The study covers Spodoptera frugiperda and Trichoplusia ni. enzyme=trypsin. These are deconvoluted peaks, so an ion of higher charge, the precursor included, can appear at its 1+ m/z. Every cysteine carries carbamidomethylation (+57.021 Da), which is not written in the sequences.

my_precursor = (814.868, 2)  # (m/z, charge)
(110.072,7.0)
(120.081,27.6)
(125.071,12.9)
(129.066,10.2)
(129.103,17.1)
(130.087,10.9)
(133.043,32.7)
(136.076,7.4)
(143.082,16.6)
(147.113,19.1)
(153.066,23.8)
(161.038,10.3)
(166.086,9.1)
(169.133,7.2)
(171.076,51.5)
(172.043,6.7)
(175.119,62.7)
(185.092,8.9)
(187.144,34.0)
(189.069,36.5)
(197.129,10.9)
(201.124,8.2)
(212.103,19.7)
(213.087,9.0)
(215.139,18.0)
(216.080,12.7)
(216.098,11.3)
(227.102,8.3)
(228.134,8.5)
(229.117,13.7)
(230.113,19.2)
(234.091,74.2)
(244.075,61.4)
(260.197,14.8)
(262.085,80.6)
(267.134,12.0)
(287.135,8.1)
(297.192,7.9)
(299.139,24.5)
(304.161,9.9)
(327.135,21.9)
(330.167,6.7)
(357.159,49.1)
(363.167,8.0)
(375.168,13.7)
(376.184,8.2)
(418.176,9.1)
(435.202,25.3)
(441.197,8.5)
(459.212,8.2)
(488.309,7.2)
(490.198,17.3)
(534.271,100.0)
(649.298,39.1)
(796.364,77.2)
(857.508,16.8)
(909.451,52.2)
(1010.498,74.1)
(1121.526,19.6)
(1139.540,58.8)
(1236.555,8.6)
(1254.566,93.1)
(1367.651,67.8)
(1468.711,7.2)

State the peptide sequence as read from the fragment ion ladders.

Neutral mass 1627.721 Da (precursor m/z 814.868, 2+).

y series, read from the C-terminus, beginning at water plus a proton (19.018):
y1 175.119: +156.101 = R
y2 304.161: +129.042 = E
y3 435.202: +131.041 = M
y4 534.271: +99.069 = V
y5 649.298: +115.027 = D
y6 796.364: +147.066 = F
y7 909.451: +113.087 = L/I
y8 1010.498: +101.047 = T
y9 1139.540: +129.042 = E
y10 1254.566: +115.026 = D
y11 1367.651: +113.085 = L/I
y12 1468.711: +101.060 = T
Going from the last y ion to the whole peptide (MH+): 160.02 = C(+57.02)

The b ladder begins at 1.007 (a proton) and is read from the N-terminus:
b2 262.085: +261.078 = tentatively C(+57.02) + T, or M(+15.99) + N, order unknown
b3 375.168: +113.083 = L/I
b4 490.198: +115.030 = D

Peptide: CTLDETLFDVMER | calculated mass: 1627.722 Da. These steps cannot tell L from I.

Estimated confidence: 0.99
Fragment ions: 120.081 = Imm-F, 133.043 = a1, 175.119 = y1, 187.144 = TL-CO internal, 197.129 = TL-H2O internal, 201.124 = LD-CO internal, 215.139 = TL internal, 229.117 = LD internal, 234.091 = a2, 244.075 = b2-H2O, 262.085 = b2, 287.135 = y2-NH3, 304.161 = y2, 330.167 = TLD internal, 357.159 = b3-H2O, 375.168 = b3, 376.184 = LFD internal, 418.176 = y3-NH3, 435.202 = y3, 459.212 = TLDE internal, 490.198 = b4, 534.271 = y4, 649.298 = y5, 796.364 = y6, 909.451 = y7, 1010.498 = y8, 1121.526 = y9-H2O, 1139.540 = y9, 1236.555 = y10-H2O, 1254.566 = y10, 1367.651 = y11, 1468.711 = y12